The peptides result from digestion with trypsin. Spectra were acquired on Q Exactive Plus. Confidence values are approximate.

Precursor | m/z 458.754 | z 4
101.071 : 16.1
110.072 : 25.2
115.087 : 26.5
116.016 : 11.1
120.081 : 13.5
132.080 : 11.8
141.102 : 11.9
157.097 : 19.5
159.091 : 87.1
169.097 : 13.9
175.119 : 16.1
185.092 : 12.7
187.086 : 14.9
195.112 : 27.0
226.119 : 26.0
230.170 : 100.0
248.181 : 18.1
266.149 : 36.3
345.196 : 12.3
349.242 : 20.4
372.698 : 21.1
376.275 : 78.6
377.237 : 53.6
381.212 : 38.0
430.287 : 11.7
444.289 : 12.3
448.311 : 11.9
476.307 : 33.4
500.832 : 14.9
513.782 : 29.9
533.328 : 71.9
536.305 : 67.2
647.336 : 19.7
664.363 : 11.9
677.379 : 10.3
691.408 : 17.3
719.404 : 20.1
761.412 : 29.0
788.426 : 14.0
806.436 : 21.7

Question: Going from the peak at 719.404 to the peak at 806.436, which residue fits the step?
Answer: A difference of 87.032 is observed; it matches serine (S), residue mass 87.032.

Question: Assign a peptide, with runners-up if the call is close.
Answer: [+229.1629]-FVGWSPPAPQC[+57.0215]K[+229.1629]
Conf.: secure

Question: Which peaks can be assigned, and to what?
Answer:
- 376.275: y_1+
- 536.305: y_2+
- 664.363: y_3+
- 761.412: y_4+
- 381.212: y_4++
- 513.782: y_7++
- 377.237: b_1+
- 476.307: b_2+
- 533.328: b_3+
- 719.404: b_4+
- 806.436: b_5+
- 647.336: y_3-NH3+
- 372.698: y_4-NH3++
- 788.426: b_5-H2O+
- 349.242: a_1+
- 448.311: a_2+
- 691.408: a_4+
- 141.102: internal PA-CO
- 157.097: internal VG
- 169.097: internal PA
- 185.092: internal SP
- 195.112: internal PP
- 226.119: internal PQ
- 266.149: internal PPA
- 101.071: imm(Q)
- 120.081: imm(F)
- 159.091: imm(W)
- 230.170: intact tag

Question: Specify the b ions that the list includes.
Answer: b1, b2, b3, b4 and b5.